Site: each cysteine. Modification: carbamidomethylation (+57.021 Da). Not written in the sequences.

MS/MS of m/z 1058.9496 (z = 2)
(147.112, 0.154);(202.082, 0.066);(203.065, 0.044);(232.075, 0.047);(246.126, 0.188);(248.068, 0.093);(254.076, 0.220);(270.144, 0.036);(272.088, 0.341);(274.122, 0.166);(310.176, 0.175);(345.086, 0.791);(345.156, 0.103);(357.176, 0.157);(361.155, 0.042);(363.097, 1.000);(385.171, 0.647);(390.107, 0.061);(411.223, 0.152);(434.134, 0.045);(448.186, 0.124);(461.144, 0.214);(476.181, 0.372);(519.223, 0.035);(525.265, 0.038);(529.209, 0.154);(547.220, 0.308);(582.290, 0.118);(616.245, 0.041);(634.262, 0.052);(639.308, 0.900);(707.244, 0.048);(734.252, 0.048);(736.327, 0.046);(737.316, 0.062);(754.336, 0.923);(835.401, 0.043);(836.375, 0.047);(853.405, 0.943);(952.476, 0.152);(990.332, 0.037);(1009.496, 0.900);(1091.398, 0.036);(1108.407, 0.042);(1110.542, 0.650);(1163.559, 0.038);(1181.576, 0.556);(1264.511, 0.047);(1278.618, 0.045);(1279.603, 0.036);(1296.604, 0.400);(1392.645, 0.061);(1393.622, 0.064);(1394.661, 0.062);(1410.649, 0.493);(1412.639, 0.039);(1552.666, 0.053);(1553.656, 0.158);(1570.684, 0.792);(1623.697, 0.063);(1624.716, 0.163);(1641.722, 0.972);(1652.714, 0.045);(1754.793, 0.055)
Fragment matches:
147.112	y1 +K
310.176	y2 +Y
411.223	y3 +T
525.265	y4 +N
582.290	y5 +G
639.308	y6 +G
754.336	y7 +D
853.405	y8 +V
952.476	y9 +V
1009.496	y10 +G
1110.542	y11 +T
1181.576	y12 +A
1296.604	y13 +D
1410.649	y14 +N
1570.684	y15 +C
1641.722	y16 +A
1754.793	y17 +I
203.065	b2 +DS
363.097	b3 +C
476.181	b4 +I
547.220	b5 +A
707.244	b6 +C
1108.407	b10
1264.511	b12 +GV
736.327	y7-H2O
737.316	y7-NH3
835.401	y8-H2O
836.375	y8-NH3
1163.559	y12-H2O
1392.645	y14-H2O
1393.622	y14-NH3
1552.666	y15-H2O
1553.656	y15-NH3
1623.697	y16-H2O
345.086	b3-H2O
529.209	b5-H2O
990.332	b9-NH3
448.186	a4
519.223	a5
232.075	internal AC
246.126	internal CI-CO
248.068	internal SC
274.122	internal CI
345.156	internal CIA
361.155	internal SCI
390.107	internal CND
461.144	internal ACND
ID: DSCIACNDATGVVDGGNTYK (firm, 99%)
Theoretical neutral mass: 2115.8837 Da
Precursor error: +0.4 ppm
Cleavages seen: 18 of 19
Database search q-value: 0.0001
Source protein: VSP (GL50803_00113304, A8BP21)
Residues: 143-162
Taxon: Giardia intestinalis
Measured neutral mass: 2115.885 Da

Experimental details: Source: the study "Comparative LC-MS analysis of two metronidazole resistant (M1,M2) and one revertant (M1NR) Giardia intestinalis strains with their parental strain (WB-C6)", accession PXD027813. The sample was taken from Giardia lamblia ATCC 50803. Sample details: material: trophozoite cells; medium: TYI-S-33; strain: WB-C6; genotype: parental, metronidazole sensitive. The protease here was trypsin. Mass spectrometer Q Exactive Plus, fragmentation HCD.